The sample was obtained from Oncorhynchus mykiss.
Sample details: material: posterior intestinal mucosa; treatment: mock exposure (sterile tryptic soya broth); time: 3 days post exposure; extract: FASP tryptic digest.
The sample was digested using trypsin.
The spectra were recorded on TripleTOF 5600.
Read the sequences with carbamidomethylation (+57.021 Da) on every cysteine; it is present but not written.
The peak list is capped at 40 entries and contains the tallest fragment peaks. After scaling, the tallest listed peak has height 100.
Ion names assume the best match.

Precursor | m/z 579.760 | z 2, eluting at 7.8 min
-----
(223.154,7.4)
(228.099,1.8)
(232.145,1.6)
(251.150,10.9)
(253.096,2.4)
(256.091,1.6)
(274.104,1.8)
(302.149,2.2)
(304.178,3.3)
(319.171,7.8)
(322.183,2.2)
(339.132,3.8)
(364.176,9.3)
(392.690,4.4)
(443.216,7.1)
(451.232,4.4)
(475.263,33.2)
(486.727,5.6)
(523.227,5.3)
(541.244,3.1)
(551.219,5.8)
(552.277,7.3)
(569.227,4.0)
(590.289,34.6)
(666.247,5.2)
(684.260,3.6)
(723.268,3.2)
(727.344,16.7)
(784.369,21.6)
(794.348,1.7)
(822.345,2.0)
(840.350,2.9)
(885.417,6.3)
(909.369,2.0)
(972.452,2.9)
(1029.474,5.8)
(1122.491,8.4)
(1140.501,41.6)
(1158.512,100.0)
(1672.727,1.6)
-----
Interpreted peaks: y3 = 319.171, y5 = 475.263, y6 = 590.289, y7 = 727.344, y7++ = 364.176, y8 = 784.369, y8++ = 392.690, y9 = 885.417, y9++ = 443.216, y10 = 972.452, y10++ = 486.727, y11 = 1029.474, b3 = 274.104, b6 = 569.227, b7 = 684.260, b9 = 840.350, y3-NH3 = 302.149, b3-H2O = 256.091, b6-H2O = 551.219, b7-H2O = 666.247, b8-H2O = 723.268, b9-H2O = 822.345, b10-H2O = 909.369, precursor = 1158.512
Possible identities:
1. EGSTGHDGVSGR (secure, 99%)
Mods: none | Monoisotopic mass: 1157.5061 Da | Explained intensity: 73% | Cleavages seen: 8 of 11 | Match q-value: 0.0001 | Observed mass: 1157.505 Da | Order taken from the database: G8-V9, S10-R12